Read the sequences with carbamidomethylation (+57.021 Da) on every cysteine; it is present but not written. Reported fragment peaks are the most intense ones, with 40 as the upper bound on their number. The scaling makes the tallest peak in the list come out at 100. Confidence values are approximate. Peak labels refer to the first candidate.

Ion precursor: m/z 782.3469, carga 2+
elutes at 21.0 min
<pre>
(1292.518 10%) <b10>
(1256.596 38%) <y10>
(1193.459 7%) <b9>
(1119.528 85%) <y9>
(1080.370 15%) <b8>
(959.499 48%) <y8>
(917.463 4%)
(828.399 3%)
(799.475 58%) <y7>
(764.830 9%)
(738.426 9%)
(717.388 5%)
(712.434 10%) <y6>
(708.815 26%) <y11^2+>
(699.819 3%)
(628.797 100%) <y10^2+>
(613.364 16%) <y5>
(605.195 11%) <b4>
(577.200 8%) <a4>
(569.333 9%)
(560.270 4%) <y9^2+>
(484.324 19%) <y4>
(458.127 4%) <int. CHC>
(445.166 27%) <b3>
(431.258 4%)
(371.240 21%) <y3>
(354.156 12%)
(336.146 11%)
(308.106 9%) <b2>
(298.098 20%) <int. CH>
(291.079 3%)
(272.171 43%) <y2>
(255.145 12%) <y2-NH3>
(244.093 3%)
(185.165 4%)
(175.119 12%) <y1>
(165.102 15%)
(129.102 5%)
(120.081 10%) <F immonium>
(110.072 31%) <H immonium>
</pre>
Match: FCHCCSVEIVPR, secure
Modifications: only the fixed ones; Elemental formula: C65H102N20O19S3; Calculated mass: 1562.6792 Da; Precursor error: +0.0 ppm; Matched intensity: 87%; Protein: E3 ubiquitin-protein ligase RNF126 (RNF126, Q9BV68); Residues: 12-23; Measured neutral mass: 1562.679 Da; Order not shown by the fragments: none

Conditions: Sample from Homo sapiens. Conditions of this sample: run type: fraction series; strain: Hep3B; material: cells; health: hepatocellular carcinoma; method: Q Exactive, data-dependent LC-MS/MS; fraction: fraction 6. Fragmentation type: HCD.